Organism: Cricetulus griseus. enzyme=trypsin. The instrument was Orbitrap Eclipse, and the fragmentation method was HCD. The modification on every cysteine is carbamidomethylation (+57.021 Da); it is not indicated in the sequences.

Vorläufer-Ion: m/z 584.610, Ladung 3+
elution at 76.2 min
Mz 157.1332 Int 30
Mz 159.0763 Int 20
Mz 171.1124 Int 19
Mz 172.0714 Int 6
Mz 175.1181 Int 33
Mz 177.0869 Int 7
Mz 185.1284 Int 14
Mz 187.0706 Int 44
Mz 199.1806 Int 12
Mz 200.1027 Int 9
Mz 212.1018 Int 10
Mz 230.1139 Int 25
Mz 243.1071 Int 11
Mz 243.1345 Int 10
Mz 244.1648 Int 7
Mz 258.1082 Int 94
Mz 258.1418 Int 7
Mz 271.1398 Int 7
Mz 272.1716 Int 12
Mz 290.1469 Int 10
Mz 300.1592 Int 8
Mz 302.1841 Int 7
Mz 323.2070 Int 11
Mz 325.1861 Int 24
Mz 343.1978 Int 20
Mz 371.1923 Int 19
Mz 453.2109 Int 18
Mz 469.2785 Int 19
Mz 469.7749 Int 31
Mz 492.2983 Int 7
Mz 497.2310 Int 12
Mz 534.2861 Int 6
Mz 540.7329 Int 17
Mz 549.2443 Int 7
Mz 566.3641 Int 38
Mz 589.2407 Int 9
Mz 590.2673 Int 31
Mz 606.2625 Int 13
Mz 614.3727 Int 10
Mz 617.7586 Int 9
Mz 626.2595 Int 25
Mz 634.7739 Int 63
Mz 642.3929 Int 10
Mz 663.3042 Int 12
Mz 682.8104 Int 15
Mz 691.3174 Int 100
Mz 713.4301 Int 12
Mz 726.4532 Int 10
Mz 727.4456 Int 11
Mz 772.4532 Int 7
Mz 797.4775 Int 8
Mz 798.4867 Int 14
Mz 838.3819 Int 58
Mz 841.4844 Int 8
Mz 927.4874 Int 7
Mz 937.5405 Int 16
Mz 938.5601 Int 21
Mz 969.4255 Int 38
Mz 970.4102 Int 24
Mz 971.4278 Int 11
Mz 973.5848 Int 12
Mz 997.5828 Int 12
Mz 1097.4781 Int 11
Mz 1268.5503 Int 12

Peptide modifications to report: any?
No modification to report.

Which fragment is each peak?
ion	m/z
y1 +R	175.1181
y2 +D	290.1469
y3 +Y	453.2109
y4 +H	590.2673
y5 +T	691.3174
y6 +F	838.3819
y7 +M	969.4255
y8 +Q	1097.4781
y8++	549.2443
y9++ +N	606.2625
y10 +G	1268.5503
y10++	634.7739
b2 +AD	187.0706
b3 +A	258.1082
b4 +I	371.1923
y8-NH3++	540.7329
y10-NH3++	626.2595
y11-NH3++	682.8104
a2	159.0763
a3	230.1139
a4	343.1978
internal-AI-CO	157.1332
internal-LG	171.1124
internal-GN	172.0714
internal-AI	185.1284
internal-NQ	243.1071

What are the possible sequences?
ADAILGNQMFTHYDR
Assignment confidence: confident, 99%

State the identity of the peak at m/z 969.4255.
m/z 969.4255 = y7; the last 7 residues (MFTHYDR), charge 1+.

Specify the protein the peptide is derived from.
Clathrin heavy chain 1 (H671_7g18204, A0A061I1I7), residues 1255 to 1269; it is shared, with other genes numbering 2.